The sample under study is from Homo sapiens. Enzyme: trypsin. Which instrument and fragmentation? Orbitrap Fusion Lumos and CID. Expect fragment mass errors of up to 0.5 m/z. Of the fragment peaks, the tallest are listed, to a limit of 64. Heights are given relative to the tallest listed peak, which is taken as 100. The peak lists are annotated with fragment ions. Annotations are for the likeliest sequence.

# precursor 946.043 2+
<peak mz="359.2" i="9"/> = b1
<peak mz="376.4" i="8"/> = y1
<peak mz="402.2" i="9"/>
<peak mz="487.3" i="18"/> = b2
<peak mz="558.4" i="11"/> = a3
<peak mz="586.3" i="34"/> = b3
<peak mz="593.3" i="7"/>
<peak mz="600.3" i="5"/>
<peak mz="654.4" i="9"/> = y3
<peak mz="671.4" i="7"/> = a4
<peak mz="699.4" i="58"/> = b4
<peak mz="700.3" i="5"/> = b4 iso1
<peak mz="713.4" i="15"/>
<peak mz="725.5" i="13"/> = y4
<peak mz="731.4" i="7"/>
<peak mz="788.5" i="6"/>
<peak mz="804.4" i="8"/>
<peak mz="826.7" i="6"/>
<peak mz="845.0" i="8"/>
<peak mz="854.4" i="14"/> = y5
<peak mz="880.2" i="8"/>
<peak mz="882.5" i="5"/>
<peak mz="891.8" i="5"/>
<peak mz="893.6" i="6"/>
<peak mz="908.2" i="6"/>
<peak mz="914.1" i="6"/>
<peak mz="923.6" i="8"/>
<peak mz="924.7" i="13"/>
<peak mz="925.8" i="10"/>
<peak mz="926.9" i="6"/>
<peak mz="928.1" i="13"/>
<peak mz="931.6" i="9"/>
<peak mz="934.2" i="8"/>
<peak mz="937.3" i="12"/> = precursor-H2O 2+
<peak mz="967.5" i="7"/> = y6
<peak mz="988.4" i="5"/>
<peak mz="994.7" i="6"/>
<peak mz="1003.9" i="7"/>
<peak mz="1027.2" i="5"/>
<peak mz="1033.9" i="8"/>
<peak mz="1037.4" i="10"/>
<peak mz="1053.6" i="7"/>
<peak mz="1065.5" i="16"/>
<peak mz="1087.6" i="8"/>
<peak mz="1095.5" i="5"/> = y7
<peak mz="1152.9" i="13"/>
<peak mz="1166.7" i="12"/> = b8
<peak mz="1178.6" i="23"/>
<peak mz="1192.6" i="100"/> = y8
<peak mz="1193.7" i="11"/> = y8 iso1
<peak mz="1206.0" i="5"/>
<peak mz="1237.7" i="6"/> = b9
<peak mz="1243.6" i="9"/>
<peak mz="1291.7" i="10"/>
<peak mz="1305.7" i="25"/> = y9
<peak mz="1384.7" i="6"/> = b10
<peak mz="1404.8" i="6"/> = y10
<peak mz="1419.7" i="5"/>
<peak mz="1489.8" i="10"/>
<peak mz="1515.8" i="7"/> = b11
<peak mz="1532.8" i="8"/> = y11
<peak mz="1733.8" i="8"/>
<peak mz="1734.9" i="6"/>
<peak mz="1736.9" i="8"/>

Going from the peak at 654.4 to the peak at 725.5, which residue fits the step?
The spacing of 71.1 matches alanine (A), whose residue mass is 71.0.

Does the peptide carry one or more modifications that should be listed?
Yes, report a TMT 6/10/11-plex tag on the N-terminus and a TMT 6/10/11-plex tag on K12.

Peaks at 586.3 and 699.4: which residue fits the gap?
The distance between the peaks is 113.1, which fits the residue mass of leucine or isoleucine (L/I), 113.1.

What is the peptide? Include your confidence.
[TMT6plex]-EQVLPQLEAFMK[TMT6plex]
Reliability: 99%

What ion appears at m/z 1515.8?
For m/z 1515.8, the assignment is b11: the first 11 residues (EQVLPQLEAFM), charge 1+.

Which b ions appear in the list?
b1, b2, b3, b4, b8, b9, b10 and b11.

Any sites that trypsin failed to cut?
Zero missed sites.